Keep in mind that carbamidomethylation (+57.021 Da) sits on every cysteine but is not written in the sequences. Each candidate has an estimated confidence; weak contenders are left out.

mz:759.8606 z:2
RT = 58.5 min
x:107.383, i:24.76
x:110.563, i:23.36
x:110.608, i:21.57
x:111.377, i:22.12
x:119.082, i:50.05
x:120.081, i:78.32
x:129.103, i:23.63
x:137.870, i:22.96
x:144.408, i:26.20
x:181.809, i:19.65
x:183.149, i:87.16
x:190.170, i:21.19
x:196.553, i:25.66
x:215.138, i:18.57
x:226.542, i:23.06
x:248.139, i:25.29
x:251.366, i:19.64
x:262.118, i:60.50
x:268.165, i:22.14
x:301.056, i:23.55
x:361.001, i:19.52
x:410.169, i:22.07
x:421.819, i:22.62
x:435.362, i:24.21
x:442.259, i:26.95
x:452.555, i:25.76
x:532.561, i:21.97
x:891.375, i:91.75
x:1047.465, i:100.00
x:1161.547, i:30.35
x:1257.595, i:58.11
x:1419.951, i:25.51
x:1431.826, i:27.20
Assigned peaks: 891.375: y7, 1047.465: y9, 1257.595: y11, 262.118: b2, 268.165: internal-PIG, 120.081: imm. F
Peptide matches: {"FNPIGVENTEENR": "fairly high"}
Chemical formula: C64H99N19O24; Monoisotopic mass: 1517.7110 Da; Precursor error: -2.9 ppm; Explained intensity: 36%; Cleavages seen: 3 of 12; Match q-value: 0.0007; From protein: Fructose-bisphosphate aldolase (ALDOC, A0A671WRF5); Protein's organism: Sparus aurata; Observed mass: 1517.707 Da; Residues the ladder does not order: F1-N2, P3-I4, G5-V6, E7-R13

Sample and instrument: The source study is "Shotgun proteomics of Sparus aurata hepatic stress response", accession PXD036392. This sample is of Sparus aurata origin. Sample conditions: material: liver; trial: net handling; time: 45 days. Protein digestion was performed with trypsin. Data were collected on Q Exactive.